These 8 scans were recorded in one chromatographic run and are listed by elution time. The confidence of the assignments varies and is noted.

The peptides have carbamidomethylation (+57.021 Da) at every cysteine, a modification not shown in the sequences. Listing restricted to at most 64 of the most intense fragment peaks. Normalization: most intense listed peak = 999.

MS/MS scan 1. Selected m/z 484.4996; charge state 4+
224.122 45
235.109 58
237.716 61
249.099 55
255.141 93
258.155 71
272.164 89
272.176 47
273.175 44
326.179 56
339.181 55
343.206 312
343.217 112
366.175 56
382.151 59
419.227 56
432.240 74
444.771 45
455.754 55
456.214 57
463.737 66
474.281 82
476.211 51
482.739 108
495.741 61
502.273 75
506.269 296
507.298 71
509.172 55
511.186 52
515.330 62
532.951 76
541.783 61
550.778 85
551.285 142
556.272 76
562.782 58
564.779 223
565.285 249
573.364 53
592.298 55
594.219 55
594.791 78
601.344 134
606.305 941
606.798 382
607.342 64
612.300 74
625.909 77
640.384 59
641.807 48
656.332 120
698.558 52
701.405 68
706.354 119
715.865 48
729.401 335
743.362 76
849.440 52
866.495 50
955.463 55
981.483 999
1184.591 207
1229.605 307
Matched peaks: 343.206 = y3 | 506.269 = y4 | 258.155 = b2 | 502.273 = b4 | 601.344 = b5 | 729.401 = b6 | 981.483 = b8 | 564.779 = b9++ | 1229.605 = b10 | 255.141 = y2-NH3 | 326.179 = y3-NH3 | 594.791 = y10-H2O++ | 849.440 = b7-NH3 | 482.739 = b8-NH3++ | 556.272 = b9-NH3++ | 606.305 = b10-H2O++ | 606.798 = b10-NH3++ | 656.332 = b11-NH3++ | 706.354 = b12-H2O++ | 474.281 = a4 | 701.405 = a6 | 235.109 = internal-YA | 565.285 = b9++ iso1
First choice: TRPFVQHDFTVTYAPR 0.99
Modified residues: none | Chemical formula: C89H131N25O24 | Mass error: -5.5 ppm | Bond coverage: 9 of 15 | Source protein: TonB-dependent outer membrane receptor ChvT (chvT, A0A0H3CCA6) | Termini: one end was not made by the enzyme

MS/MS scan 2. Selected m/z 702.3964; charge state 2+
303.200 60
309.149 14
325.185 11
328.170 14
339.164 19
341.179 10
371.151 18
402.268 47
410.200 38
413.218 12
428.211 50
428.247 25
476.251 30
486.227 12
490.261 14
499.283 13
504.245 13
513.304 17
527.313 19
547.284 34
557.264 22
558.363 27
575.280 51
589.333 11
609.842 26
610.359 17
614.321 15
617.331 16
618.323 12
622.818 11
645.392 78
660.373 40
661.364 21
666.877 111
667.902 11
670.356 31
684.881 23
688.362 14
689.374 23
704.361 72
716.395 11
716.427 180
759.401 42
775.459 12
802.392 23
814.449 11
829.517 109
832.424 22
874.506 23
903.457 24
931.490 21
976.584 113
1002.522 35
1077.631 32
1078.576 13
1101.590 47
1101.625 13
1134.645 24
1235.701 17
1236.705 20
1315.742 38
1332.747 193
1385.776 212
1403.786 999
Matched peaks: 303.200 = y3 | 402.268 = y4 | 558.363 = y6 | 645.392 = y7 | 716.427 = y8 | 829.517 = y9 | 976.584 = y10 | 1077.631 = y11 | 1134.645 = y12 | 1235.701 = y13 | 1332.747 = y14 | 666.877 = y14++ | 428.211 = b5 | 575.280 = b6 | 688.362 = b7 | 759.401 = b8 | 903.457 = b10 | 1002.522 = b11 | 1101.590 = b12 | 609.842 = y13-NH3++ | 1315.742 = y14-NH3 | 410.200 = b5-H2O | 557.264 = b6-H2O | 670.356 = b7-H2O | 547.284 = a6 | 660.373 = a7 | 1403.786 = p | 504.245 = internal-PTGTF | 617.331 = internal-PTGTFI | 1236.705 = y13 iso1
First choice: APTGTFIASGVVVGK 0.99
Modified residues: none | Chemical formula: C64H106N16O19 | Mass error: -2.7 ppm | Bond coverage: 12 of 14 | Source protein: Glutamyl endopeptidase (sspA, P0C1U8) | Termini: one end was not made by the enzyme

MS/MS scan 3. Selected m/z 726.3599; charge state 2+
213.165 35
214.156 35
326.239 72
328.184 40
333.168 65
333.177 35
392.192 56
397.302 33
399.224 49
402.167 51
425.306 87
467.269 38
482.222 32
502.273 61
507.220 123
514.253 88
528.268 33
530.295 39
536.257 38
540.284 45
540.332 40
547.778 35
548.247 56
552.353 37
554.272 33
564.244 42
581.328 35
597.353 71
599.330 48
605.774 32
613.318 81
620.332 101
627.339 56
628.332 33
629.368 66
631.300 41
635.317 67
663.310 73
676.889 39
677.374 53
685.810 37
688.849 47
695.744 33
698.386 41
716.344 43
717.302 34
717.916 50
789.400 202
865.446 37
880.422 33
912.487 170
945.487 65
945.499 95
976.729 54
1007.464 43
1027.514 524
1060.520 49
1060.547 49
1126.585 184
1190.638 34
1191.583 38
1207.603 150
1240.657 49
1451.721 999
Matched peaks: 333.177 = y3 | 789.400 = y7 | 945.499 = y9 | 1060.520 = y10 | 1207.603 = y11 | 392.192 = b3 | 507.220 = b4 | 564.244 = b5 | 663.310 = b6 | 635.317 = a6
First choice: PFFDGVSQQLADK 0.99
Modified residues: none | Chemical formula: C66H98N16O21 | Mass error: -2.8 ppm | Bond coverage: 6 of 12 | Source protein: NADH-quinone oxidoreductase subunit B (nuoB, B8GWV5) | Termini: one end was not made by the enzyme

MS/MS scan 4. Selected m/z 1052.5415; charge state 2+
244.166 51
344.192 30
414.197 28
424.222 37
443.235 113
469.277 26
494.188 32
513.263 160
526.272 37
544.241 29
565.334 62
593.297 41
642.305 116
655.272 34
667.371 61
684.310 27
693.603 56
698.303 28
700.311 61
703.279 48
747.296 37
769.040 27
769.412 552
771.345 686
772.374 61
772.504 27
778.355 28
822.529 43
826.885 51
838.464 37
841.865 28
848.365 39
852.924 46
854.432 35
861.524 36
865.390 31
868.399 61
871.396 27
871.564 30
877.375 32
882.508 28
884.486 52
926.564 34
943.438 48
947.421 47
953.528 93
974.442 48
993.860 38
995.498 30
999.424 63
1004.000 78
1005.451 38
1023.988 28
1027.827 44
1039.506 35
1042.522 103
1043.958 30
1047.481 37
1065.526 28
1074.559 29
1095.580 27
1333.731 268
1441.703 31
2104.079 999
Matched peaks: 244.166 = y2 | 769.412 = y7 | 882.508 = y8 | 953.528 = y9 | 1333.731 = y13 | 667.371 = y13++ | 513.263 = b6 | 642.305 = b7 | 771.345 = b8 | 868.399 = b9 | 424.222 = b5-H2O | 2104.079 = p | 565.334 = internal-PPVSAL
First choice: AVAAEAEEPPVSALPGEELPK 0.85
Modified residues: none | Chemical formula: C93H150N22O33 | Mass error: -2.4 ppm | Bond coverage: 8 of 20 | Source protein: Zinc-finger pilus regulatory protein ZitP (zitP, A0A0H3CAB7) | Termini: one end was not made by the enzyme

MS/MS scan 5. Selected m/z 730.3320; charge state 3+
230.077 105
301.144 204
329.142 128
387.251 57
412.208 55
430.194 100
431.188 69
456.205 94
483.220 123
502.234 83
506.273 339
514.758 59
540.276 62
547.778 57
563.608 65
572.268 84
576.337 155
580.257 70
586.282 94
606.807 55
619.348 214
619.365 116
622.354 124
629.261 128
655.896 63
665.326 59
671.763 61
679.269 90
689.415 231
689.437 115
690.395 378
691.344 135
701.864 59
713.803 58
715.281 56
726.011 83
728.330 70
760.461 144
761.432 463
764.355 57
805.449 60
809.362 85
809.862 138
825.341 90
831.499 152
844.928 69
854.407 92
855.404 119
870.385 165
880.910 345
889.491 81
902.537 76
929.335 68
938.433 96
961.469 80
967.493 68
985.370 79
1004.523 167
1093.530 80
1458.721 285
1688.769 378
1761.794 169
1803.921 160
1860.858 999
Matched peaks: no assignments
First choice: none found

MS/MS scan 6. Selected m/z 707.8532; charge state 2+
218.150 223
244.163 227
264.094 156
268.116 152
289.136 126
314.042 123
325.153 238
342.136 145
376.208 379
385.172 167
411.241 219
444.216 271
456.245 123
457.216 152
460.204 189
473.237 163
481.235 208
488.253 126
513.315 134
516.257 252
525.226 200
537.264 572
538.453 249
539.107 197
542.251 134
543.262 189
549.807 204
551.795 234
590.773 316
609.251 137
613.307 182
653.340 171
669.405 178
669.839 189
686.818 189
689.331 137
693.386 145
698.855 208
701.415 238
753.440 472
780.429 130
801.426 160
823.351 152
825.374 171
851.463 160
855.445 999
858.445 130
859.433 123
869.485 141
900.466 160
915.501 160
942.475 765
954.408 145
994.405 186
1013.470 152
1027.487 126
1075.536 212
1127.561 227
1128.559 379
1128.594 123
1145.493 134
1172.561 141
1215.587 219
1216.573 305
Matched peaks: 244.163 = y2 | 855.445 = y7 | 942.475 = y8 | 1127.561 = y10 | 473.237 = b5 | 385.172 = b4-NH3 | 542.251 = b6-H2O | 689.331 = b7-H2O | 859.433 = b9-H2O | 698.855 = p-H2O++
First choice: SISNASFGIYMPK 0.65

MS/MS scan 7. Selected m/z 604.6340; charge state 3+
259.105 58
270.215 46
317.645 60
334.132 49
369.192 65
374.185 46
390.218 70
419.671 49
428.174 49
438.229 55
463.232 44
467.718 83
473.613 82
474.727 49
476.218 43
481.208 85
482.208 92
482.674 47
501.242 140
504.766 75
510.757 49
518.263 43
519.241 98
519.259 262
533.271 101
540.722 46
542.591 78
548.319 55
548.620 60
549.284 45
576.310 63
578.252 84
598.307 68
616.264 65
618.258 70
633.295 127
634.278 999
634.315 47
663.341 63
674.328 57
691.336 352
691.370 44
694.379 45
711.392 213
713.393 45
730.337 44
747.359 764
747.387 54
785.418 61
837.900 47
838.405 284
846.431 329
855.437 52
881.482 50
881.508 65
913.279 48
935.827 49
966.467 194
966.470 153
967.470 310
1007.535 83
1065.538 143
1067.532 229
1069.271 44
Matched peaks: 519.259 = y4 | 634.278 = y5 | 317.645 = y5++ | 747.359 = y6 | 374.185 = y6++ | 846.431 = y7 | 481.208 = b4 | 578.252 = b5 | 691.336 = b6 | 838.405 = b7 | 966.467 = b8 | 1065.538 = b9 | 533.271 = b9++ | 501.242 = y4-H2O | 616.264 = y5-H2O | 730.337 = y6-NH3 | 474.727 = b8-H2O++ | 663.341 = a6 | 463.232 = internal-LDHP
First choice: DLDHPIFQVIDQQ[+0.9840]SR 0.50 or DLDHPIFQVIDQ[+0.9840]QSR 0.50
Source protein: TonB dependent receptor (CCNA_03615, A0A0H3CDK2)

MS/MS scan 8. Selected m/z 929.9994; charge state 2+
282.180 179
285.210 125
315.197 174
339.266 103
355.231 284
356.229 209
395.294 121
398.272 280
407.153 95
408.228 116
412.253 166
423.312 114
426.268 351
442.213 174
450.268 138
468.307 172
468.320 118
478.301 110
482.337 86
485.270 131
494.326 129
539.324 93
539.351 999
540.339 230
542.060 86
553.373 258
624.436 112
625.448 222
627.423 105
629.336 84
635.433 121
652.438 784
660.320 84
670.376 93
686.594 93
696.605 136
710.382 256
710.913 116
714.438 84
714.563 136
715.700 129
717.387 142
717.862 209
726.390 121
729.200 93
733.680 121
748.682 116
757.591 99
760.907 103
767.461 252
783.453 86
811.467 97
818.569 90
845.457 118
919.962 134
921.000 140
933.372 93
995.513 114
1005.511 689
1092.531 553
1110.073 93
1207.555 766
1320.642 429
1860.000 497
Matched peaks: 315.197 = y3 | 412.253 = y4 | 1092.531 = y10 | 1207.555 = y11 | 1320.642 = y12 | 355.231 = b4 | 426.268 = b5 | 539.351 = b6 | 652.438 = b7 | 767.461 = b8 | 398.272 = a5 | 624.436 = a7
First choice: AVLAALLDSPYFDAPAPK 0.90
Modified residues: none | Chemical formula: C88H135N19O25 | Mass error: -1.8 ppm | Bond coverage: 7 of 17 | Source protein: Anhydro-N-acetylmuramic acid kinase (anmK, Q9A757) | Termini: one end was not made by the enzyme

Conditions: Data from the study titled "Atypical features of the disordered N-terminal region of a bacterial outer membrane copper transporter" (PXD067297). The sample derives from Caulobacter vibrioides NA1000. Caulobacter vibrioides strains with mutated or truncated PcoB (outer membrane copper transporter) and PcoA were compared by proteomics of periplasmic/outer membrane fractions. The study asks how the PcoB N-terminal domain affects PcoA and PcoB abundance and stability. Conditions of this sample: strain: NA1000; medium: PYE. The sample was digested using trypsin. MS used: timsTOF Pro.